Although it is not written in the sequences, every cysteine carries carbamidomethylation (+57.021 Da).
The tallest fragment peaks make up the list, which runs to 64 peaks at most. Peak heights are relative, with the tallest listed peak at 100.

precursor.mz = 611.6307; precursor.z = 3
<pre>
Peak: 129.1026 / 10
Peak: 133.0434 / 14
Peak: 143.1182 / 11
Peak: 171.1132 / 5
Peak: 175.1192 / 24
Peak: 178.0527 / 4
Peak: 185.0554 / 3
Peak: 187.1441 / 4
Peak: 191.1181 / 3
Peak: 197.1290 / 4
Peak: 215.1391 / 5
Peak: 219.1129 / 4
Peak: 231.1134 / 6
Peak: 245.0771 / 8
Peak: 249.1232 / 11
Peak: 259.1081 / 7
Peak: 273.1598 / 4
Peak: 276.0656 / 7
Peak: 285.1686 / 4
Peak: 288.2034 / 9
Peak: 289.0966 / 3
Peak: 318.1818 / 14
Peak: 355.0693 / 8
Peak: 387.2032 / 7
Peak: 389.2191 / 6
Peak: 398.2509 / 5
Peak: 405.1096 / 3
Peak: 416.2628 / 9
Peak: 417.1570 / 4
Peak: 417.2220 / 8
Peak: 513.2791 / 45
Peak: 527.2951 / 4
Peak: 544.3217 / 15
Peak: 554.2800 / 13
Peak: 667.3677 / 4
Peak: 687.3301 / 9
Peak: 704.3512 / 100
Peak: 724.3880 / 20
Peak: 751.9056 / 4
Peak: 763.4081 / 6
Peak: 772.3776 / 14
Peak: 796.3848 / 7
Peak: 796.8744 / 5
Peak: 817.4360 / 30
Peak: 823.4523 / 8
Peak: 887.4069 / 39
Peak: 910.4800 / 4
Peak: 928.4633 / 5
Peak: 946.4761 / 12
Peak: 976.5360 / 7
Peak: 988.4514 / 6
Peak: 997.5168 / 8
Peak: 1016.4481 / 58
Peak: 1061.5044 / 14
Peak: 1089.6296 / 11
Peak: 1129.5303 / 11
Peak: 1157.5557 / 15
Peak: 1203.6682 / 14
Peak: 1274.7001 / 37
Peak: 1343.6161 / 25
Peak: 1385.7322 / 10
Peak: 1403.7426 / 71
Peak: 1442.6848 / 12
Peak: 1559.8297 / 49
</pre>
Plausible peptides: {"RQLDVCDEICQQIR": 0.99}
Mods: only the fixed ones | Calculated monoisotopic mass: 1831.8669 Da | Precursor error: +1.8 ppm | Measured neutral mass: 1831.870 Da
Marked peaks:
<pre>
Peak: 129.1026 / 10 [?]
Peak: 133.0434 / 14 [immonium C(cam)]
Peak: 143.1182 / 11 [?]
Peak: 171.1132 / 5 [?]
Peak: 175.1192 / 24 [y1+]
Peak: 178.0527 / 4 [?]
Peak: 185.0554 / 3 [?]
Peak: 187.1441 / 4 [?]
Peak: 191.1181 / 3 [b3-NH3++]
Peak: 197.1290 / 4 [?]
Peak: 215.1391 / 5 [?]
Peak: 219.1129 / 4 [?]
Peak: 231.1134 / 6 [?]
Peak: 245.0771 / 8 [int. DE]
Peak: 249.1232 / 11 [?]
Peak: 259.1081 / 7 [?]
Peak: 273.1598 / 4 [?]
Peak: 276.0656 / 7 [int. CD]
Peak: 285.1686 / 4 [b2+]
Peak: 288.2034 / 9 [y2+]
Peak: 289.0966 / 3 [int. CQ]
Peak: 318.1818 / 14 [?]
Peak: 355.0693 / 8 [?]
Peak: 387.2032 / 7 [?]
Peak: 389.2191 / 6 [?]
Peak: 398.2509 / 5 [b3+]
Peak: 405.1096 / 3 [int. CDE]
Peak: 416.2628 / 9 [y3+]
Peak: 417.1570 / 4 [int. CQQ]
Peak: 417.2220 / 8 [?]
Peak: 513.2791 / 45 [b4+]
Peak: 527.2951 / 4 [y4-NH3+]
Peak: 544.3217 / 15 [y4+]
Peak: 554.2800 / 13 [?]
Peak: 667.3677 / 4 [?]
Peak: 687.3301 / 9 [y5-NH3+]
Peak: 704.3512 / 100 [y5+]
Peak: 724.3880 / 20 [?]
Peak: 751.9056 / 4 [?]
Peak: 763.4081 / 6 [?]
Peak: 772.3776 / 14 [b6+]
Peak: 796.3848 / 7 [?]
Peak: 796.8744 / 5 [?]
Peak: 817.4360 / 30 [y6+]
Peak: 823.4523 / 8 [?]
Peak: 887.4069 / 39 [b7+]
Peak: 910.4800 / 4 [?]
Peak: 928.4633 / 5 [y7-H2O+]
Peak: 946.4761 / 12 [y7+]
Peak: 976.5360 / 7 [?]
Peak: 988.4514 / 6 [a8+]
Peak: 997.5168 / 8 [?]
Peak: 1016.4481 / 58 [b8+]
Peak: 1061.5044 / 14 [y8+]
Peak: 1089.6296 / 11 [?]
Peak: 1129.5303 / 11 [b9+]
Peak: 1157.5557 / 15 [?]
Peak: 1203.6682 / 14 [?]
Peak: 1274.7001 / 37 [?]
Peak: 1343.6161 / 25 [?]
Peak: 1385.7322 / 10 [?]
Peak: 1403.7426 / 71 [?]
Peak: 1442.6848 / 12 [?]
Peak: 1559.8297 / 49 [?]
</pre>

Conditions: The sample is from Enterobacter cloacae. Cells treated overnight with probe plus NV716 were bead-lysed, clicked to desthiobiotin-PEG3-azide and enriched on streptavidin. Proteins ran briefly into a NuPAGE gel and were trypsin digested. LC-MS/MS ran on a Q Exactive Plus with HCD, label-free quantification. Sample details: strain: ATCC 23355; material: cell lysate; extract: streptavidin enrichment of click-labelled proteins. The digestion used trypsin. The data come from Q Exactive Plus. Processing: isotope clusters collapsed and converted to charge 1; other peaks left as measured.